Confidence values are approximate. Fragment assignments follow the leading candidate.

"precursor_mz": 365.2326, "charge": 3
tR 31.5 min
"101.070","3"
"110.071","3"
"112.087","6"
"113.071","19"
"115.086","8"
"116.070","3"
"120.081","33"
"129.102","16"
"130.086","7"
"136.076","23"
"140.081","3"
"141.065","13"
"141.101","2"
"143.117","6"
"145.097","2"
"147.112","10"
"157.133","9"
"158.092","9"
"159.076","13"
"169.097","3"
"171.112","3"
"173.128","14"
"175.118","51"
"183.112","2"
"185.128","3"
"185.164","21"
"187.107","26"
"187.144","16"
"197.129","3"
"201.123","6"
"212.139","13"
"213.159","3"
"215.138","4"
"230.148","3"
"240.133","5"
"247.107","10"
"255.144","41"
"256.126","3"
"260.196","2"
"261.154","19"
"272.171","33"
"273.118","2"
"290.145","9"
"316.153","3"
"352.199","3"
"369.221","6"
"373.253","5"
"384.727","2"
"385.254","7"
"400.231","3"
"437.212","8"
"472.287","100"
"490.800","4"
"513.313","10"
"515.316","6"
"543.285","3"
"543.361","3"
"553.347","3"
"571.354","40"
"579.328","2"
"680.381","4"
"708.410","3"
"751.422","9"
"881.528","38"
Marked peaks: [(175.12, "y1"), (272.17, "y2"), (369.22, "y3"), (384.73, "y7 2+"), (881.53, "y8"), (490.80, "y9 2+"), (213.16, "b2"), (158.09, "y1-NH3"), (255.14, "y2-NH3"), (352.20, "y3-NH3"), (579.33, "y5-NH3"), (680.38, "y6-NH3"), (751.42, "y7-NH3"), (185.16, "a2"), (400.23, "int. ATAR"), (112.09, "Imm-R-NH3")]
Best match: IVIATARPPR
Probability: 99%
Mass error: -0.7 ppm
Share of listed intensity explained: 31%
Bonds covered: 6 of 9
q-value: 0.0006
Precursor neutral mass: 1092.676 Da
Stretches of unproven order: A4-R7

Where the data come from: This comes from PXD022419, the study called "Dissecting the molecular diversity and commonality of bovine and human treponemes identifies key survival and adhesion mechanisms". Sample conditions: material: cell pellet. The protease here was trypsin. The instrument in this experiment was Q Exactive.